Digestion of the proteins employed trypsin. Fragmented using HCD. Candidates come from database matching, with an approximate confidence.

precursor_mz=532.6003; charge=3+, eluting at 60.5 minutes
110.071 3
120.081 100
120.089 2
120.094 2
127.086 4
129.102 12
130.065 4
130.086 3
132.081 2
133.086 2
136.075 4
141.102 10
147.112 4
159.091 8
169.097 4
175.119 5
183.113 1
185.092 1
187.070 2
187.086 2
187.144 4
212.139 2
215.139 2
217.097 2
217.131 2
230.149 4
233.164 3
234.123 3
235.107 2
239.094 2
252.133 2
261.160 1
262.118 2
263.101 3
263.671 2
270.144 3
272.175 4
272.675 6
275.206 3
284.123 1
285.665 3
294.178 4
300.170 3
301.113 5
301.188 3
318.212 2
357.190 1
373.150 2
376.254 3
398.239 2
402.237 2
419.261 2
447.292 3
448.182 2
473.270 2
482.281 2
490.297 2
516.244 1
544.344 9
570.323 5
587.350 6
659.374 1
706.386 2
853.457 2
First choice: LWGENFFDPATK(+43.01)K
Posterior probability: 0.85
Other contenders: something unlisted (prob. 0.15)
Formula: C75H106N18O21
Precursor mass error: +0.7 ppm
Backbone bonds with an ion: 7 of 12
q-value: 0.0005
Stretches of unproven order: L1-W2, E4-D8
Identified fragments: {"120.081": "Imm-F", "129.102": "y1-H2O", "141.102": "PA-CO internal", "159.091": "Imm-W", "587.350": "y5", "570.323": "y5-NH3", "301.113": "GEN internal", "147.112": "y1", "272.175": "a2", "169.097": "PA internal", "294.178": "y5++", "300.170": "b2", "263.101": "FD internal", "301.188": "y2-NH3", "130.086": "y1-NH3", "234.123": "NF-CO internal", "270.144": "PAT internal", "285.665": "y5-NH3++", "187.070": "GE internal", "402.237": "y3-NH3", "419.261": "y3", "262.118": "NF internal", "235.107": "FD-CO internal", "490.297": "y4", "318.212": "y2", "373.150": "WGE internal", "252.133": "PAT-H2O internal", "473.270": "y4-NH3", "448.182": "GENF internal", "357.190": "b3", "284.123": "DPA internal"}